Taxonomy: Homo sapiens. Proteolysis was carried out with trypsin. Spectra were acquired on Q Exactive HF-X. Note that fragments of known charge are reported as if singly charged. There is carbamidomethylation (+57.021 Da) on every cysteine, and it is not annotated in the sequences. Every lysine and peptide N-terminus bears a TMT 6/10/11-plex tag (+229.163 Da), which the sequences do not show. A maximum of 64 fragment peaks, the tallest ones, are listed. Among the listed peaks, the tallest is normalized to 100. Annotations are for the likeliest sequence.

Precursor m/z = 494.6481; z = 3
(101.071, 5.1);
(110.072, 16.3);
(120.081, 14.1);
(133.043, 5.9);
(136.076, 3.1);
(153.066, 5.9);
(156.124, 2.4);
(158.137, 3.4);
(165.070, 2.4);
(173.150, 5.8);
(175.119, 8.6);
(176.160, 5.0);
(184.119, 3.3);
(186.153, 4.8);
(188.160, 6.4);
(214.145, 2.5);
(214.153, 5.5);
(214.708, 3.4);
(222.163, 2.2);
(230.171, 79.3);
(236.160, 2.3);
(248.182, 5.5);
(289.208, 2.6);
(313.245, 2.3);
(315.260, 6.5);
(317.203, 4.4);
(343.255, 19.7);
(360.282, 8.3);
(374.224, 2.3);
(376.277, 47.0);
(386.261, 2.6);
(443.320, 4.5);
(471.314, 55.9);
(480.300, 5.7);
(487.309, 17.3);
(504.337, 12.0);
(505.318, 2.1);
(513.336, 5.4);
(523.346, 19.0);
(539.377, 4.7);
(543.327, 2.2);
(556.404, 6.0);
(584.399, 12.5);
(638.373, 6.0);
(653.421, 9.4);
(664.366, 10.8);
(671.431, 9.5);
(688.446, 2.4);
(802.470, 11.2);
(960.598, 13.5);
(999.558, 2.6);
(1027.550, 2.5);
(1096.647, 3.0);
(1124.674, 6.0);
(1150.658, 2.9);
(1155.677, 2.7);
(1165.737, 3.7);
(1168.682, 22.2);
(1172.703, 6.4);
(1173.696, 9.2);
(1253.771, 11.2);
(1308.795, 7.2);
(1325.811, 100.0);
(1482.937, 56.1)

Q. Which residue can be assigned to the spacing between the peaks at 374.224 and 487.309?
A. Difference 113.085, in line with leucine or isoleucine (L/I) (residue mass 113.084).

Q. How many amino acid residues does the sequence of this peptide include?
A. 7 amino acid residues.

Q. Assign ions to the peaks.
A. {"376.277": "y1+", "523.346": "y2+", "638.373": "y3+", "1165.737": "y6+", "317.203": "b1+", "374.224": "b2+", "487.309": "b3+", "480.300": "b5++", "289.208": "a1+", "120.081": "Imm-F", "230.171": "whole tag"}

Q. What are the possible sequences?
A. SGLKDFK (confident)

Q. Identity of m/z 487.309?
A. The peak at m/z 487.309 is b3+: the first 3 residues (SGL), charge 1+.

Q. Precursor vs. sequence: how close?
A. Theory gives m/z 494.6480; the error is then +0.2 ppm.

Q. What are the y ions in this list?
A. y1, y2, y3 and y6.